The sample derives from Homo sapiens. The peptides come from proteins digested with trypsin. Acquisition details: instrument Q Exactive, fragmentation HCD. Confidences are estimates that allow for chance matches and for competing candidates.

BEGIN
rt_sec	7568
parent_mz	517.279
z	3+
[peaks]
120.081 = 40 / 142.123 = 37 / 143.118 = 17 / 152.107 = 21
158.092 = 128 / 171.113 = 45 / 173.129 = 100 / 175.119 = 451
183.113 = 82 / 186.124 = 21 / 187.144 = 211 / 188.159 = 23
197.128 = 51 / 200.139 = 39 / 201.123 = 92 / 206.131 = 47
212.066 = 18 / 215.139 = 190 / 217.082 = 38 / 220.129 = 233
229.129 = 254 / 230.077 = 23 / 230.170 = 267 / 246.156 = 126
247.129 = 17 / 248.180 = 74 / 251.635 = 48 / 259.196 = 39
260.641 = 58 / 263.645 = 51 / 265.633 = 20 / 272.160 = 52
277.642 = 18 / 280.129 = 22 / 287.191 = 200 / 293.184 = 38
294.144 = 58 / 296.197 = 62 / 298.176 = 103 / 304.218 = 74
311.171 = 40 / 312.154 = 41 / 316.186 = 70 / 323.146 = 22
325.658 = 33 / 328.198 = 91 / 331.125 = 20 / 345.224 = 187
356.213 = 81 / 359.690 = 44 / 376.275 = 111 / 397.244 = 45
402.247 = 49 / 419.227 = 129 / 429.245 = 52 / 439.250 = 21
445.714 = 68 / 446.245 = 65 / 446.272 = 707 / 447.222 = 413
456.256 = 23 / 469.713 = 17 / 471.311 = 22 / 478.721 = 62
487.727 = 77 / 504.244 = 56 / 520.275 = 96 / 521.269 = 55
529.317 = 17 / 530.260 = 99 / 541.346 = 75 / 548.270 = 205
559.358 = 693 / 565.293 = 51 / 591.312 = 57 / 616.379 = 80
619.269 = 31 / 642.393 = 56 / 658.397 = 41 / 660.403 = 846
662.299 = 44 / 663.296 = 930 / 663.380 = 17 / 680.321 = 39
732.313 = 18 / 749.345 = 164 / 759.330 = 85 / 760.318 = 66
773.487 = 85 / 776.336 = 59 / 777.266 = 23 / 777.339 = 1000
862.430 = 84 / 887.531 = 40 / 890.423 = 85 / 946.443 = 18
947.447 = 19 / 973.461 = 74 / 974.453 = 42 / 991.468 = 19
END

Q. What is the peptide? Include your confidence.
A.
- (tmt)-GC(cam)TDNLTLTVAR [almost certain]

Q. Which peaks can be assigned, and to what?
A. 175.119 y1; 246.156 y2; 345.224 y3; 446.272 y4; 559.358 y5; 660.403 y6; 773.487 y7; 887.531 y8; 287.191 b1; 447.222 b2; 548.270 b3; 663.296 b4; 777.339 b5; 890.423 b6; 991.468 b7; 158.092 y1-17; 229.129 y2-17; 328.198 y3-17; 429.245 y4-17; 541.346 y5-18; 642.393 y6-18; 530.260 b3-18; 759.330 b5-18; 760.318 b5-17; 973.461 b7-18; 974.453 b7-17; 259.196 a1; 419.227 a2; 520.275 a3; 749.345 a5; 862.430 a6; 143.118 internal VA-28; 171.113 internal VA; 173.129 internal TV-28; 183.113 internal TV-18; 187.144 internal LT-28; 197.128 internal LT-18; 201.123 internal TV; 215.139 internal LT; 217.082 internal TD; 230.077 internal DN; 272.160 internal TVA; 298.176 internal TLT-18; 316.186 internal TLT; 331.125 internal TDN; 230.170 whole tag